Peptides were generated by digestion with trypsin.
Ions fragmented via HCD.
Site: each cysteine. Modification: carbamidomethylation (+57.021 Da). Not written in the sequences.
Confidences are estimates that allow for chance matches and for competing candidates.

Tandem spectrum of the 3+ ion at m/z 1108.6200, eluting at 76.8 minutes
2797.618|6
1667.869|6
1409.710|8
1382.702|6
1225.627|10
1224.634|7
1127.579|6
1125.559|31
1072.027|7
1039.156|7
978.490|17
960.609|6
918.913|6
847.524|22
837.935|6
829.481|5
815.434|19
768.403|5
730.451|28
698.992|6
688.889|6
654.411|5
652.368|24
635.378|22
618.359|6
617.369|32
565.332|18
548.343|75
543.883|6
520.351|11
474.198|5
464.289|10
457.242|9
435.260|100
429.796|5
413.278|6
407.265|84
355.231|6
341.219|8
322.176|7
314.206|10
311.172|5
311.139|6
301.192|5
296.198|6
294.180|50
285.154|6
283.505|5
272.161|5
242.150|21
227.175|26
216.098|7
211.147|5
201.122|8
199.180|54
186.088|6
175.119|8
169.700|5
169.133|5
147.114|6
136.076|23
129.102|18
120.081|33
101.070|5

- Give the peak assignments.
  y1 +K 147.114
y2 +F 294.180
y3 +I 407.265
y4 +G 464.289
y5 +T 565.332
y6 +S 652.368
y7 +Y 815.434
y8 +Y 978.490
y9 +F 1125.559
y10 +V 1224.634
y12 +NA 1409.710
b3 +(pyro)-QPI 322.176
b4 +I 435.260
b5 +I 548.343
b6 +S 635.378
b8 +IV 847.524
b9 +L 960.609
y1-H2O 129.102
b6-H2O 617.369
b6-NH3 618.359
b7-H2O 730.451
a5 520.351
NA internal 186.088
II-CO internal 199.180
IS internal 201.122
SQ internal 216.098
II internal 227.175
LQ internal 242.150
TGI internal 272.161
GIN internal 285.154
IIS-H2O internal 296.198
FY internal 311.139
IIS internal 314.206
VLQ internal 341.219
LQL internal 355.231
ISIV internal 413.278
QLSQ internal 457.242
Imm-Q 101.070
Imm-F 120.081
Imm-Y 136.076
y10 isotope 1225.627

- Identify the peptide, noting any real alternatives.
  (pyro)-QPIIISIVLQLSQQLSGINAVFYYSTGIFK
Estimated confidence: 0.99
Could also be: none

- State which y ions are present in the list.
  y1, y2, y3, y4, y5, y6, y7, y8, y9, y10 and y12.

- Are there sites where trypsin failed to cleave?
  None.

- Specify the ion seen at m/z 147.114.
  m/z 147.114 = y1; the last residue (K), charge 1+.

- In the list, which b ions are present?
  b3, b4, b5, b6, b8 and b9.